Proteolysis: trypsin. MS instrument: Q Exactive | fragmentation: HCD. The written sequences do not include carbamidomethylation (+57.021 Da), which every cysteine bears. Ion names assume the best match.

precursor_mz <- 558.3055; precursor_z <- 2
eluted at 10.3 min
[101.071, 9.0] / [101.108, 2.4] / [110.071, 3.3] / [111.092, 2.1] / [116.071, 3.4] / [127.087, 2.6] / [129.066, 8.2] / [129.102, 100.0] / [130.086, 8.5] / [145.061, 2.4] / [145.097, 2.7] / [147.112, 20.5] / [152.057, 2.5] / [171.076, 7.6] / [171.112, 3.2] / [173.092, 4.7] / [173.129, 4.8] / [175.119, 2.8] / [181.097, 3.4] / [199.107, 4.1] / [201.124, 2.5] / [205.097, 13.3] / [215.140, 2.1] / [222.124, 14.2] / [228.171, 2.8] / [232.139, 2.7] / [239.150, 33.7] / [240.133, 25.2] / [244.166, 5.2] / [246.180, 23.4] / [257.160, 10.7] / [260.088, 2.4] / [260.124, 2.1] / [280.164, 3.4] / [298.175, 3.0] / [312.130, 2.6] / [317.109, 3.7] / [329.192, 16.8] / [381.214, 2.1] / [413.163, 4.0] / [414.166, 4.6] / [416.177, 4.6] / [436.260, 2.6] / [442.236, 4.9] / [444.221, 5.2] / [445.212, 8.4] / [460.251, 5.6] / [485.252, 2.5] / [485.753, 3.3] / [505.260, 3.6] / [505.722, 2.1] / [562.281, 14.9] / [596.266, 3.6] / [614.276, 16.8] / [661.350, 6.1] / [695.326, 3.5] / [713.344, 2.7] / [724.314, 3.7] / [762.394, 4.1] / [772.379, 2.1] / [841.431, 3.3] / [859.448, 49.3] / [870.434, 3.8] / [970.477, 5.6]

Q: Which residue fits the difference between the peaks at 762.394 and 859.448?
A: The spacing of 97.054 matches proline (P), whose residue mass is 97.053.

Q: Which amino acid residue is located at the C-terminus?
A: Lysine (K)

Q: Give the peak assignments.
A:
y1: 147.112
y2: 246.180
y5: 505.260
y6: 562.281
y7: 661.350
y8: 762.394
y9: 859.448
b2: 257.160
b9: 870.434
b10(2+): 485.252
y1-H2O: 129.102
y1-NH3: 130.086
y2-H2O: 228.171
y9-H2O: 841.431
y10-NH3: 970.477
b2-H2O: 239.150
b2-NH3: 240.133
a1: 101.108
int. GS: 145.061
int. PT-CO: 171.112
int. TV-CO: 173.129
int. PT-H2O: 181.097
int. PT: 199.107
int. TV: 201.124
int. SGD: 260.088
int. PTV-H2O: 280.164
int. PTV: 298.175
int. GSGD: 317.109
Imm-Q: 101.071

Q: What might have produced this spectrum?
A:
  KQPTVGSGDVK | 0.99